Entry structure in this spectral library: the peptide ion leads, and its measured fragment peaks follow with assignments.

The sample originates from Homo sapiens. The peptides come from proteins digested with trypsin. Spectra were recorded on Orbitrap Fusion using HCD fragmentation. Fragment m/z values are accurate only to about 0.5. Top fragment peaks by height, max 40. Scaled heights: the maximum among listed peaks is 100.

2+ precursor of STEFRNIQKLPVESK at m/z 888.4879
129.15   11 "y(1)-H2O"
169.13   8
197.14   8
234.18   15 "y(2)"
326.22   16
345.20   15 "y(3)-H2O"
363.22   16 "y(3)"
413.24   8
541.33   9 "y(5)-H2O"
559.36   100 "y(5)"
560.31   19 "y(5) 13C"
600.53   12
609.53   18 "b(10)^2+"
621.37   7 "b(5)"
658.11   11 "b(11)^2+"
672.47   19 "y(6)"
693.57   7
707.68   10 "b(12)^2+"
715.60   9
730.16   20 "y(12)^2+"
758.14   17
759.22   7
772.17   18 "b(13)^2+"
824.64   27
848.54   12 "b(7)"
870.60   16
879.81   50 "parent-H2O^2+"
976.54   27 "b(8)"
977.50   8 "b(8) 13C"
993.58   13
1104.69   37 "b(9)"
1105.67   12 "b(9) 13C"
1162.62   9
1189.76   31 "a(10)"
1190.77   10
1199.75   12 "b(10)-H2O"
1200.69   10
1217.78   84 "b(10)"
1218.77   38 "b(10) 13C"
1413.92   11 "b(12)"
How sure: firm